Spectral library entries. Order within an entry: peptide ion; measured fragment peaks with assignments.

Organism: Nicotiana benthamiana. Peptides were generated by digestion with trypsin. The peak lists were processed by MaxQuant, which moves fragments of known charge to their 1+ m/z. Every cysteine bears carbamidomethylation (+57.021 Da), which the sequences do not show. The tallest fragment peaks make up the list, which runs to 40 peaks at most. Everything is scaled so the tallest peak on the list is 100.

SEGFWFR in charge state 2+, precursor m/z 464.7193
744.444[7]
712.357[100] [y5]
669.430[15]
655.335[11] [y4]
556.346[18]
508.267[25] [y3]
322.187[11] [y2]
311.171[6]
305.158[6] [y2-NH3]
291.029[4]
274.103[8] [b3]
265.105[6]
261.160[11]
251.089[4]
233.165[24]
225.112[4]
223.130[8]
223.094[11]
217.082[28] [b2]
189.087[54] [a2]
185.081[5]
183.102[10]
177.102[4]
175.119[12] [y1]
171.076[14]
169.086[20]
165.091[5]
159.092[8] [imm. W]
156.175[13]
155.107[5]
154.050[18]
153.091[4]
139.075[7]
126.055[15]
123.081[16]
120.081[24] [imm. F]
115.076[11]
113.060[5]
109.065[7]
101.060[4]
Est. probability: 98%

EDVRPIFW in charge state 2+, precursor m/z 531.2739
857.452[25] [b7]
839.441[21] [b7-H2O]
829.457[16] [a7]
817.473[5] [y6]
811.447[17]
718.406[4] [y5]
710.383[17] [b6]
692.373[20] [b6-H2O]
682.389[11] [a6]
664.378[9]
621.300[8]
613.383[12]
585.388[11]
550.263[9]
500.248[6] [b4]
482.236[11] [b4-H2O]
466.314[8] [internal-VRPI]
436.219[9]
395.951[12]
352.166[18] [y2]
348.156[16]
230.114[5]
228.134[8]
205.097[48] [y1]
188.071[100]
187.144[4]
183.149[8]
183.113[4]
175.119[4]
174.055[11]
170.060[12]
159.092[33] [imm. W]
147.113[8]
146.060[8]
133.086[8]
130.087[5]
130.065[45]
129.102[8]
120.081[53] [imm. F]
102.055[9] [a1]
Est. probability: 99%

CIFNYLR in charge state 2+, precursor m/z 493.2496
825.462[7] [y6]
723.347[2]
712.378[100] [y5]
695.350[5] [y5-NH3]
643.413[3]
565.309[20] [y4]
548.283[2] [y4-NH3]
530.330[4]
451.267[6] [y3]
448.928[1]
446.272[2]
434.240[2] [y3-NH3]
425.181[3] [internal-FNY]
356.193[10]
345.156[2]
288.203[13] [y2]
274.122[11] [b2]
271.176[3] [y2-NH3]
262.118[4] [internal-FN]
261.160[2] [internal-IF]
246.127[98] [a2]
229.101[11]
228.116[6]
213.594[6]
204.134[2]
201.106[6]
188.071[1]
183.113[4]
175.119[12] [y1]
161.038[7]
159.092[7]
155.118[6]
147.113[1]
136.076[2] [imm. Y]
133.043[13] [a1]
130.065[2]
129.102[6]
123.081[3]
120.081[16] [imm. F]
116.017[2]
Est. probability: 99%